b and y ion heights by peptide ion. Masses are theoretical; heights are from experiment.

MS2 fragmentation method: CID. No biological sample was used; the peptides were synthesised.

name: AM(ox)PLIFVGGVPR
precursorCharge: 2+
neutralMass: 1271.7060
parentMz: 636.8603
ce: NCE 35
mz_values: [219.080,272.172,316.133,366.214,371.240,428.262,429.217,479.298,485.283,527.824,542.301,584.352,601.342,689.369,731.420,788.438,844.504,845.459,902.480,957.588,1001.549,1054.641,1098.602]
intensity_values: [15,16,1,1,4,9,16,1,23,91,33,10,1,7,47,15,22,19,4,1,20,100,1]
assignment: ["b2","y2","b3","y7²⁺","y3","y4","b4","y9²⁺","y5","y10²⁺","b5","y6","y11²⁺","b6","y7","b7","y8","b8","b9","y9","b10","y10","b11"]

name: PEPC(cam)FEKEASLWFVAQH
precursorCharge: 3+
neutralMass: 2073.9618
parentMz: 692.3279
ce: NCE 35
mz_values: [227.103,284.135,301.158,324.155,355.172,394.198,444.700,450.740,454.241,484.186,494.256,509.221,544.740,588.255,594.296,601.309,631.254,644.798,658.343,722.865,737.837,760.297,787.389,796.399,811.371,860.906,876.414,888.392,896.424,900.473,924.941,960.453,987.505,989.462,1017.435,1058.542,1088.472,1175.504,1187.584,1288.588,1315.679,1444.722,1474.667,1591.790]
intensity_values: [6,1,1,1,6,3,1,1,10,1,1,1,3,2,1,21,6,6,3,1,11,11,25,2,8,8,1,2,3,3,100,4,3,2,1,1,2,1,1,3,1,1,1,1]
assignment: ["b2","y2","y5²⁺","b3","y3","y6²⁺","b7²⁺","y7²⁺","y4","b4","y8²⁺","b8²⁺","b9²⁺","b10²⁺","y10²⁺","y5","b5","b11²⁺","y11²⁺","y12²⁺","b12²⁺","b6","y6","y13²⁺","b13²⁺","b14²⁺","y14²⁺","b7","b15²⁺","y7","y15²⁺","b16²⁺","y8","y16²⁺","b8","y9","b9","b10","y10","b11","y11","y12","b12","y13"]

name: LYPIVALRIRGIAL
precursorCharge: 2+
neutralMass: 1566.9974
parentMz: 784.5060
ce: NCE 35
mz_values: [277.155,316.223,373.245,374.207,399.769,456.311,487.292,491.830,520.337,529.346,541.364,586.360,598.387,626.898,642.430,646.432,657.397,683.440,718.959,727.964,770.481,798.531,911.615,926.582,982.652,1039.666,1081.720,1194.804,1195.767,1252.789,1291.857,1365.873]
intensity_values: [2,1,1,1,1,1,1,1,1,3,2,1,8,3,6,39,1,3,7,100,1,1,1,4,3,2,2,1,1,1,3,1]
assignment: ["b2","y3","y4","b3","y7²⁺","y8²⁺","b4","y9²⁺","b9²⁺","y5","y10²⁺","b5","b10²⁺","b11²⁺","y6","y12²⁺","b6","b12²⁺","b13²⁺","y13²⁺","b7","y7","y8","b8","y9","b9","y10","y11","b10","b11","y12","b12"]

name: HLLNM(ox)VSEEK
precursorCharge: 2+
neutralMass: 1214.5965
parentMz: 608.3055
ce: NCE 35
mz_values: [251.150,276.155,296.153,313.160,362.694,364.234,405.198,406.210,478.277,483.234,492.230,535.253,539.776,591.298,625.313,724.381,738.334,811.413,852.377,940.456,965.461,1069.498,1078.545]
intensity_values: [45,10,1,1,1,5,2,1,3,1,11,1,4,6,3,11,3,4,26,23,100,13,20]
assignment: ["b2","y2","y5²⁺","b5²⁺","b6²⁺","b3","y3","b7²⁺","b4","y8²⁺","y4","b9²⁺","y9²⁺","y5","b5","b6","y6","b7","y7","b8","y8","b9","y9"]

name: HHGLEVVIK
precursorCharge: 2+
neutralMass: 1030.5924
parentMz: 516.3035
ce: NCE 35
mz_values: [147.113,223.119,260.197,275.125,294.192,332.147,337.174,359.265,379.245,386.709,443.251,445.231,447.774,458.334,574.273,587.376,673.342,700.460,757.482,772.410,885.494,894.541]
intensity_values: [1,1,16,37,1,1,2,4,1,8,2,3,100,9,4,2,6,3,65,25,18,8]
assignment: ["y1","b4²⁺","y2","b2","y5²⁺","b3","b6²⁺","y3","y7²⁺","b7²⁺","b8²⁺","b4","y8²⁺","y4","b5","y5","b6","y6","y7","b7","b8","y8"]

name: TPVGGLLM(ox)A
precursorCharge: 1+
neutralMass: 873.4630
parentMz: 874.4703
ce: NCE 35
mz_values: [350.174,412.219,463.258,520.280,525.303,577.301,638.387,676.370,785.423]
intensity_values: [14,5,6,5,41,35,51,17,100]
assignment: ["y3","b5","y4","y5","b6","y6","b7","y7","b8"]

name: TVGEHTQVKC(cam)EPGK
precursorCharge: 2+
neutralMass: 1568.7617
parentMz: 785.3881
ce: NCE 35
mz_values: [301.187,524.246,570.777,590.260,625.294,635.298,656.819,683.825,685.330,712.335,718.355,753.353,817.424,852.421,945.482,980.516,1046.530,1140.547,1183.589,1269.589,1366.642,1423.663]
intensity_values: [56,10,8,21,25,4,3,7,66,20,40,48,22,45,19,16,34,10,23,100,4,3]
assignment: ["y3","b5","b10²⁺","y5","b6","b11²⁺","y11²⁺","b12²⁺","y12²⁺","b13²⁺","y6","b7","y7","b8","y8","b9","y9","b10","y10","b11","b12","b13"]

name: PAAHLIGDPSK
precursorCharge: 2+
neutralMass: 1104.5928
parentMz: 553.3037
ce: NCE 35
mz_values: [169.097,234.145,240.134,252.127,302.184,331.198,365.211,377.193,388.208,433.740,446.225,469.259,480.251,490.277,503.246,504.777,603.361,616.330,660.383,729.414,775.410,866.473,872.462,937.510,959.495,1008.547]
intensity_values: [2,4,2,1,1,70,1,6,1,4,3,8,2,15,14,6,15,17,5,13,100,8,1,6,4,1]
assignment: ["b2","y2","b3","y5²⁺","b6²⁺","y3","y7²⁺","b4","b8²⁺","y8²⁺","y4","y9²⁺","b10²⁺","b5","y5","y10²⁺","b6","y6","b7","y7","b8","y8","b9","y9","b10","y10"]

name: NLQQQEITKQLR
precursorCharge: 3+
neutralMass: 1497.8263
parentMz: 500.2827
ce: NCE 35
mz_values: [175.119,228.134,272.682,288.203,323.206,356.193,379.748,416.262,444.269,484.251,508.298,544.357,572.328,606.323,612.310,636.357,645.404,662.865,692.899,741.353,758.488,854.437,887.531,955.484,1015.589]
intensity_values: [1,8,1,1,1,3,1,1,3,1,4,1,29,1,1,100,1,1,2,1,1,1,1,1,1]
assignment: ["y1","b2","y4²⁺","y2","y5²⁺","b3","y6²⁺","y3","y7²⁺","b4","y8²⁺","y4","y9²⁺","b10²⁺","b5","y10²⁺","y5","b11²⁺","y11²⁺","b6","y6","b7","y7","b8","y8"]